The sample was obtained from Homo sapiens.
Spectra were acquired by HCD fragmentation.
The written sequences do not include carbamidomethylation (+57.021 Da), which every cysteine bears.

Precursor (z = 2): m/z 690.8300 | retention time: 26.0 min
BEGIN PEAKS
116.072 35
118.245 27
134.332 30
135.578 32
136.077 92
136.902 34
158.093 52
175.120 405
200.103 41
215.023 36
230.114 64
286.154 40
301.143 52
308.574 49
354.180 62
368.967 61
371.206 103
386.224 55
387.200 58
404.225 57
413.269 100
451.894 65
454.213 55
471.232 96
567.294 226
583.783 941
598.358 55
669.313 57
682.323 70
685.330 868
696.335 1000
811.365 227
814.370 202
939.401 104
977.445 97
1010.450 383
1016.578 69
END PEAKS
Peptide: VDRAQDEYTQR - very high
Mods: none; Elemental formula: C56H89N19O22; Calculated mass: 1379.6430 Da; Mass error: +1.8 ppm; Share of listed intensity explained: 87%; Bond coverage: 8 of 10; Neutral mass: 1379.645 Da; Order not fixed by the main ion series: V1-D2, T9-Q10
Ion assignments: y5 = 696.335; y9^2 = 583.783; b6 = 685.330; y1 = 175.120; y8 = 1010.450; y6 = 811.365; y4 = 567.294; b7 = 814.370; y7 = 939.401; b3 = 371.206; b8 = 977.445; internal DRAQ = 471.232; immonium Y = 136.077; precursor-17^2 = 682.323; internal TQ = 230.114; b3-17 = 354.180; y3-17 = 387.200; y3 = 404.225; y3-18 = 386.224; y1-17 = 158.093; internal AQ = 200.103; y2-17 = 286.154